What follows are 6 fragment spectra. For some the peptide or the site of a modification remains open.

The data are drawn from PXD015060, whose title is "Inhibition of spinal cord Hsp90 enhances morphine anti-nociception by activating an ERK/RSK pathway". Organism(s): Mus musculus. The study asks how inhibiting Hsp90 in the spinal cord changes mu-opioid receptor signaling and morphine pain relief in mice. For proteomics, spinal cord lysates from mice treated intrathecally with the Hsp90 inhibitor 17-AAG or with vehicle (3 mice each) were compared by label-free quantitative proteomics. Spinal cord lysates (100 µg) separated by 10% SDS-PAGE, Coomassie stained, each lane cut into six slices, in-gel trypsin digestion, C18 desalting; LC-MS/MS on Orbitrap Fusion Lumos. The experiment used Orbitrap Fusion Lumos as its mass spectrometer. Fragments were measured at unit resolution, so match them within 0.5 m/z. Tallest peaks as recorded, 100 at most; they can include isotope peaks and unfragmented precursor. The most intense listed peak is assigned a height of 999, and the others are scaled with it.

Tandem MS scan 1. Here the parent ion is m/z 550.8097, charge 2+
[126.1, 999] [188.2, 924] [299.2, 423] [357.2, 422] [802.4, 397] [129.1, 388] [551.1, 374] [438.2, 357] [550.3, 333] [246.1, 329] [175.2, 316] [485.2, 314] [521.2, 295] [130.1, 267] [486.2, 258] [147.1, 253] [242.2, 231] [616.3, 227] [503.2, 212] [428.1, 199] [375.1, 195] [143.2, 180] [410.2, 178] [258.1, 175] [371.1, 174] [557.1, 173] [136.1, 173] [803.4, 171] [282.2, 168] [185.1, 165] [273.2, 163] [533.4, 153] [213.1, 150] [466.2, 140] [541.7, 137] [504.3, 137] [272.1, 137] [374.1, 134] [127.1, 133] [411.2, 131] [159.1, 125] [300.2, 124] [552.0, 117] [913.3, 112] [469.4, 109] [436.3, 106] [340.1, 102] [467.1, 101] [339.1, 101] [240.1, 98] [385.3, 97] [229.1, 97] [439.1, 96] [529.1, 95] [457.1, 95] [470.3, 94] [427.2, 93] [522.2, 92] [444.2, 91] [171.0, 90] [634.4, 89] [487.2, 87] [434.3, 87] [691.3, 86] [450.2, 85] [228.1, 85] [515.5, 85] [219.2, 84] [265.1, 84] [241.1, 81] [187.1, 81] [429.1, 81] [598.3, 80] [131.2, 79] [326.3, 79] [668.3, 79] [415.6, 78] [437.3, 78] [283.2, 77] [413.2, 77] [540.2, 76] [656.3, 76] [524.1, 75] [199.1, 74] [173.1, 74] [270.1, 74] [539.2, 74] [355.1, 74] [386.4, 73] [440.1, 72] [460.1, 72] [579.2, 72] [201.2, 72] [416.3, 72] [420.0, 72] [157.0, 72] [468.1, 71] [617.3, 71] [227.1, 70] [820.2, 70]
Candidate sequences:
1. K[Acetyl]QWLQEVK (prob. 0.90)
2. [Acetyl]-KQWLQEVK (prob. 0.05)
Positional isomers that this scan does not fully resolve.
Mods: acetylation on K1
Share of listed intensity explained: 27%
Taxon: Mus musculus
Fragment matches for the leading candidate: 129.1 is y1-H2O; 143.2 is a1; 147.1 is y1; 159.1 is immonium W; 228.1 is y2-H2O; 229.1 is y2-NH3; 246.1 is y2; 282.2 is b2-NH3; 299.2 is b2; 357.2 is y3-H2O; 375.1 is y3; 485.2 is b3; 503.2 is y4; 541.7 is precursor-H2O²⁺; 598.3 is b4; 616.3 is y5; 617.3 is y5 M+1; 802.4 is y6; 803.4 is y6 M+1

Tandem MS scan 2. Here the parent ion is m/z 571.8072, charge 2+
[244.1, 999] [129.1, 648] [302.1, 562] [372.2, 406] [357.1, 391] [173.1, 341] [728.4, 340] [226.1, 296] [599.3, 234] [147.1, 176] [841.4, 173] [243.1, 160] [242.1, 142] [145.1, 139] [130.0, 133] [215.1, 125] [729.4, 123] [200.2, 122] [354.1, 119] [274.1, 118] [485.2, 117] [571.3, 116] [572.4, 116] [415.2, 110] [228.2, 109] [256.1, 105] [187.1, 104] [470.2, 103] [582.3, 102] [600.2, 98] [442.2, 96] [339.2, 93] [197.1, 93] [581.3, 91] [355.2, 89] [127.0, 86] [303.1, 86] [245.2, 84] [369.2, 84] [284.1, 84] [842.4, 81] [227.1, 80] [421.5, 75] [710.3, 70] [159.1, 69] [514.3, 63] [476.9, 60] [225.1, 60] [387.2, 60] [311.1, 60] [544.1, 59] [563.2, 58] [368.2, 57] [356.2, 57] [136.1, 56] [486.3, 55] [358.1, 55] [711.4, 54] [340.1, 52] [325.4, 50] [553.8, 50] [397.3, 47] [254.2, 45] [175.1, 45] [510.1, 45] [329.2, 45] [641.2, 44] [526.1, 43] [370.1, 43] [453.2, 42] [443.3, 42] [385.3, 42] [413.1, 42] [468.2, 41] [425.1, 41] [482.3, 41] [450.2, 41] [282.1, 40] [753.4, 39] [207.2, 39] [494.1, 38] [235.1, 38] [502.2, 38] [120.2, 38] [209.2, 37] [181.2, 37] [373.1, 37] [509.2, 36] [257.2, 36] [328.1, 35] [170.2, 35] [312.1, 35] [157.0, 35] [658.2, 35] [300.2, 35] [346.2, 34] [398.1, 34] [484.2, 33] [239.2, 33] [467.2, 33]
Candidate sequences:
1. QVQENELLK[Acetyl] (prob. 0.99)
Mods: acetylation on K9
Share of listed intensity explained: 24%
Fragment matches: 200.2 is a2; 228.2 is b2; 302.1 is y2; 339.2 is b3-NH3; 397.3 is y3-H2O; 415.2 is y3; 467.2 is b4-H2O; 485.2 is b4; 581.3 is b5-H2O; 582.3 is b5-NH3; 599.3 is b5; 600.2 is b5 M+1; 710.3 is b6-H2O; 728.4 is b6; 729.4 is b6 M+1; 841.4 is b7; 842.4 is b7 M+1

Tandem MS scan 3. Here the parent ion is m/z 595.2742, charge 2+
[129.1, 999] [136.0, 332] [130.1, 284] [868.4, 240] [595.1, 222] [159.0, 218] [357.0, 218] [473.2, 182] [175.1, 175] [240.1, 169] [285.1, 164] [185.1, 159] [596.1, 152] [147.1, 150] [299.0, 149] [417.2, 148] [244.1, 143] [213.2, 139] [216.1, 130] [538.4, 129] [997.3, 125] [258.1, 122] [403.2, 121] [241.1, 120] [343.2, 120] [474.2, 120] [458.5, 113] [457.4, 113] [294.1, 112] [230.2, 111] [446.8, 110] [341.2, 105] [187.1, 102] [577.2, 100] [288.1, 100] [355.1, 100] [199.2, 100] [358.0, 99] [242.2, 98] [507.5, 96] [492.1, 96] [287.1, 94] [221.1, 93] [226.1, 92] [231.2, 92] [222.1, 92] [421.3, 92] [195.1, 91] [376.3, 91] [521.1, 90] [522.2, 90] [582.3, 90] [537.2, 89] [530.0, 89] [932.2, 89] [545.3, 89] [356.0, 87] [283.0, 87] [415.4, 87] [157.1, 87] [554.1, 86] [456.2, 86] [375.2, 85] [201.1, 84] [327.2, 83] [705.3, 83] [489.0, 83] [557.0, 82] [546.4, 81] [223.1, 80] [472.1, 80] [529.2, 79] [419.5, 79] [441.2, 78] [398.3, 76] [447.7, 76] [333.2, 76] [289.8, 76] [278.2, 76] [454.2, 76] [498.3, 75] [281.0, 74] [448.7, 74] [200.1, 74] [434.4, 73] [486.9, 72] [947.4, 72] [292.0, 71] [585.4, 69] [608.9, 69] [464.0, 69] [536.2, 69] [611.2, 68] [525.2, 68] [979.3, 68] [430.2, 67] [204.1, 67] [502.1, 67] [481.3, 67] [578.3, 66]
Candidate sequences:
1. KEYTMGWM[Oxidation]K (prob. 0.60)
2. KEYTM[Oxidation]GWMK (prob. 0.40)
Positional isomers that this scan does not fully resolve.
Taxon: Mus musculus
Fragment matches for the leading candidate: 129.1 is y1-H2O; 136.0 is immonium Y; 147.1 is y1; 159.0 is immonium W; 230.2 is a2; 240.1 is b2-H2O; 258.1 is b2; 294.1 is y2; 403.2 is b3-H2O; 421.3 is b3; 522.2 is b4; 537.2 is y4; 932.2 is y7

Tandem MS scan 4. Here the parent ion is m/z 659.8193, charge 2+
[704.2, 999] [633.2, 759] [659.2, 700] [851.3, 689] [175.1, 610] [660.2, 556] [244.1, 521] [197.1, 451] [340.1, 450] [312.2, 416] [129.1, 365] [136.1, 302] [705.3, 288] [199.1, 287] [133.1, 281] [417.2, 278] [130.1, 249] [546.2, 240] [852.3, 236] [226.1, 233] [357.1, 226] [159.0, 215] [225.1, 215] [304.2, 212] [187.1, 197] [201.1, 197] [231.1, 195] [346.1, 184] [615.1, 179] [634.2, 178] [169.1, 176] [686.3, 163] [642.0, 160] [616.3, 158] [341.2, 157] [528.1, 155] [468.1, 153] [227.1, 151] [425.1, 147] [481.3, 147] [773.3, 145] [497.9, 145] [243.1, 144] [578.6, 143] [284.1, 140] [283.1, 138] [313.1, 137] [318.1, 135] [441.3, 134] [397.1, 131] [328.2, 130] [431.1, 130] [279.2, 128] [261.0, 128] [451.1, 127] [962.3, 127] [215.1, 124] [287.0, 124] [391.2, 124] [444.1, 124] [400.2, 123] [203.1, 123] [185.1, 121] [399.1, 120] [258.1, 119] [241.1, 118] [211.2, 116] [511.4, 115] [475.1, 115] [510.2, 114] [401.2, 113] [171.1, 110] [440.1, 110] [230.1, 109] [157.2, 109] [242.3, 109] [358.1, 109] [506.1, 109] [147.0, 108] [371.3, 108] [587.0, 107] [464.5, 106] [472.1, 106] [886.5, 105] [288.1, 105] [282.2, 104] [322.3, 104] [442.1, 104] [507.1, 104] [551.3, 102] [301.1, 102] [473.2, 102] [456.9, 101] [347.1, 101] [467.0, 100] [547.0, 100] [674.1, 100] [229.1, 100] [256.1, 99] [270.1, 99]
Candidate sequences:
1. [Ammonia-loss]-QIDQFASEIER (prob. 0.99)
Mods: ammonia loss on the N-terminus
Share of listed intensity explained: 36%
Taxon: Mus musculus
Fragment matches: 175.1 is y1; 197.1 is a2; 225.1 is b2; 304.2 is y2; 312.2 is a3; 340.1 is b3; 400.2 is y3-NH3; 417.2 is y3; 440.1 is a4; 451.1 is b4-NH3; 468.1 is b4; 546.2 is y4; 547.0 is y4 M+1; 633.2 is y5; 634.2 is y5 M+1; 686.3 is b6; 704.2 is y6; 705.3 is y6 M+1; 773.3 is b7; 851.3 is y7; 852.3 is y7 M+1

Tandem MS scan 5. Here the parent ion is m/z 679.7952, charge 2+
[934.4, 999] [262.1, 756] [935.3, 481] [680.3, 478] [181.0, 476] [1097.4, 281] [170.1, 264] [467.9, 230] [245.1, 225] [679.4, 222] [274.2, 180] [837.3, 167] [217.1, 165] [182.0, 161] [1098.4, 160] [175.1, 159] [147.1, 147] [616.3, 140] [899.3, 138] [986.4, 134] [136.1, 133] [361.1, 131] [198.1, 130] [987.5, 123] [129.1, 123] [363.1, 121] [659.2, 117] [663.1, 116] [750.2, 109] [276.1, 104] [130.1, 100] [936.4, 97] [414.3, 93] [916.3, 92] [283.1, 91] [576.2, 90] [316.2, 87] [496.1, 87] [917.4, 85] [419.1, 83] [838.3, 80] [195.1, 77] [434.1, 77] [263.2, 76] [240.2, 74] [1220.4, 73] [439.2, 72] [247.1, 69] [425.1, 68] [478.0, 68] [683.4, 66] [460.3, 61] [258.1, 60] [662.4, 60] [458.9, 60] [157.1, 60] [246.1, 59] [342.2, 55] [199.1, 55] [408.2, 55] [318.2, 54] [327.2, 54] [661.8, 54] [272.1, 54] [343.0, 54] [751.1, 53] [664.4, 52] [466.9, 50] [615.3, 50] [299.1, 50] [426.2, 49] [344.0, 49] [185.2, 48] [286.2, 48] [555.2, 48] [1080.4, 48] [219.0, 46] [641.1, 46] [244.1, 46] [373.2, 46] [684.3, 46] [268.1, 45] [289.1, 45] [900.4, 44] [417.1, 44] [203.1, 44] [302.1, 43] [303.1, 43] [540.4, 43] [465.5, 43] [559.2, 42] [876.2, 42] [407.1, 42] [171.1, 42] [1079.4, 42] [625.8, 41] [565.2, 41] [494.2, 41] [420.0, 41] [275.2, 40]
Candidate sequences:
1. NM[Oxidation]YPSSSHYTR (prob. 0.99)
Mods: oxidation on M2
Share of listed intensity explained: 43%
Taxon: Mus musculus
Fragment matches: 136.1 is immonium Y; 157.1 is y1-H2O; 175.1 is y1; 244.1 is b2-H2O; 245.1 is b2-NH3; 258.1 is y2-H2O; 262.1 is b2; 276.1 is y2; 407.1 is b3-H2O; 408.2 is b3-NH3; 419.1 is y7²⁺; 425.1 is b3; 439.2 is y3; 467.9 is y8²⁺; 494.2 is a4; 559.2 is y4-NH3; 576.2 is y4; 663.1 is y5; 750.2 is y6; 751.1 is y6 M+1; 837.3 is y7; 838.3 is y7 M+1; 916.3 is y8-H2O; 934.4 is y8; 935.3 is y8 M+1; 1079.4 is y9-H2O; 1097.4 is y9; 1098.4 is y9 M+1

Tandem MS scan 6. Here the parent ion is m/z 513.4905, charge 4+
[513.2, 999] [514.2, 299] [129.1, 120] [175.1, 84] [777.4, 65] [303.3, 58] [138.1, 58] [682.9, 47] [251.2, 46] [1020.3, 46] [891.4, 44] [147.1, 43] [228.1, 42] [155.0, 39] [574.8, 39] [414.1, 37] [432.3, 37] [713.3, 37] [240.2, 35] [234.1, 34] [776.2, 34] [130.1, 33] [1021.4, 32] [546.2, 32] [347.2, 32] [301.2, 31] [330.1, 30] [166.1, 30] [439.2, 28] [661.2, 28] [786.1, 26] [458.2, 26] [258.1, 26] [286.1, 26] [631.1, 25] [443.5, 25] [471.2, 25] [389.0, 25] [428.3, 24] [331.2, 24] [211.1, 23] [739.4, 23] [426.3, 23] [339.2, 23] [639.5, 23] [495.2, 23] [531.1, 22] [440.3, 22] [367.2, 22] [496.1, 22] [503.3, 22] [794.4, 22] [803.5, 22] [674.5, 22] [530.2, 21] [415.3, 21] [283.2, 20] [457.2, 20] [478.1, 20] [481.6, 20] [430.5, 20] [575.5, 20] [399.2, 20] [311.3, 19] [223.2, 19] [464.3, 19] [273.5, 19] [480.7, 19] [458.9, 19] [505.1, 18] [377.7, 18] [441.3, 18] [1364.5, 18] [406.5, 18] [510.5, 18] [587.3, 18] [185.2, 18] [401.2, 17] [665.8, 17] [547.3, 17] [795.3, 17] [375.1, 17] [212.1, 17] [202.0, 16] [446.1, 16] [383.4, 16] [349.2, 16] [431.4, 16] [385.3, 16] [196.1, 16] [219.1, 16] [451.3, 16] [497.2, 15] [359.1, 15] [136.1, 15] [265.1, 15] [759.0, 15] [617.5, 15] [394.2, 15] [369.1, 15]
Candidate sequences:
1. VQAM[Oxidation]QISEKEDDDNEKR (prob. 0.99)
Mods: oxidation on M4
Share of listed intensity explained: 17%
Taxon: Mus musculus
Fragment matches: 175.1 is y1; 211.1 is b2-NH3; 228.1 is b2; 303.3 is y2; 428.3 is b4-H2O; 432.3 is y3; 446.1 is b4; 546.2 is y4; 574.8 is y9²⁺; 639.5 is y10²⁺; 661.2 is y5; 682.9 is y11²⁺; 739.4 is y12²⁺; 776.2 is y6; 803.5 is y13²⁺; 891.4 is y7; 1020.3 is y8; 1021.4 is y8 M+1; 1364.5 is y11